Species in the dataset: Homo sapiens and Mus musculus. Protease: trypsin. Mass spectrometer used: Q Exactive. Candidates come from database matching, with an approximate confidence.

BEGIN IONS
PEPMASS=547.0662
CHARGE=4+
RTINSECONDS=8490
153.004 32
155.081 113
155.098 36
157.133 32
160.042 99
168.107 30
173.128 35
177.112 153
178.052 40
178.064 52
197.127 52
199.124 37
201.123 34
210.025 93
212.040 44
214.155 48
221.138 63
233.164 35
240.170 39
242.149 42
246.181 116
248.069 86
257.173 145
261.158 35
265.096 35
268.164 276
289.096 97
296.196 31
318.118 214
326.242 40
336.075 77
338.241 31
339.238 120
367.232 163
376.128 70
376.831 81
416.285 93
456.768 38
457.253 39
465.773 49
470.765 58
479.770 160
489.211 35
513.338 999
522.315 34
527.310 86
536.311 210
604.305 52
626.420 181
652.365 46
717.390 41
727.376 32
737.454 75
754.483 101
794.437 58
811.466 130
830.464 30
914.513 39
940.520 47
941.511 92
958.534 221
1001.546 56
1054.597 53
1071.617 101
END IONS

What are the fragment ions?
513.34 → y5
268.16 → internal-IPG
958.53 → b9
536.31 → b10²⁺
626.42 → y6
367.23 → internal-PGLV
479.77 → b9²⁺
257.17 → y5²⁺
811.47 → b8
246.18 → y2
155.08 → internal-PG
754.48 → y7
1071.62 → b10
289.10 → internal-C(cam)Q
416.29 → y4
941.51 → b9-NH3
527.31 → b10-H2O²⁺
248.07 → internal-SC(cam)
737.45 → y7-NH3
376.13 → internal-SC(cam)Q
470.77 → b9-H2O²⁺
794.44 → y15²⁺
1001.55 → y9
1054.60 → b10-NH3
214.16 → a2
940.52 → b9-H2O
652.37 → b6-NH3
242.15 → b2
914.51 → y8
261.16 → internal-FL
489.21 → internal-LSC(cam)Q
173.13 → internal-LS-CO
233.16 → b4-H2O²⁺
201.12 → internal-LS

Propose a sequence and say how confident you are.
1) QLLKDAAAFLLSC(cam)QIPGLVK (prob. 99%)

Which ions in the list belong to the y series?
y2, y4, y5, y6, y7, y8, y9 and y15.